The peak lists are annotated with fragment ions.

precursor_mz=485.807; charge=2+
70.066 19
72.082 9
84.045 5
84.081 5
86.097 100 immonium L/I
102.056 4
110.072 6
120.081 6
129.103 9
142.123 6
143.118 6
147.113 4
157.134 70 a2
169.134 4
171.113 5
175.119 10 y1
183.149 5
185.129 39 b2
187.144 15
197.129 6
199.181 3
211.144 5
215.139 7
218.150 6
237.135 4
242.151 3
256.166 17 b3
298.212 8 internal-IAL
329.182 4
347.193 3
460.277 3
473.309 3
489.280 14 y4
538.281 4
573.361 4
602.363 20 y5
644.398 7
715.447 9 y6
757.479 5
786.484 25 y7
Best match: AIALLNLSR (99%)
PTMs: none
Calculated mass: 969.5971 Da
Backbone bonds with an ion: 5 of 8
Source protein: Lipid II isoglutaminyl synthase (glutamine-hydrolyzing) subunit MurT (murT, A0ABY6I485)
Protein positions: 131-139
Taxon: Streptomyces peucetius
Neutral mass: 969.599 Da

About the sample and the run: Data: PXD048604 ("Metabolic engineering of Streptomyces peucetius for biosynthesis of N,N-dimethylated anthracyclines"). The specimen is from Streptomyces peucetius subsp. caesius. Proteins were cut into peptides with trypsin. Fragmentation was carried out by HCD, with Q Exactive HF as the instrument.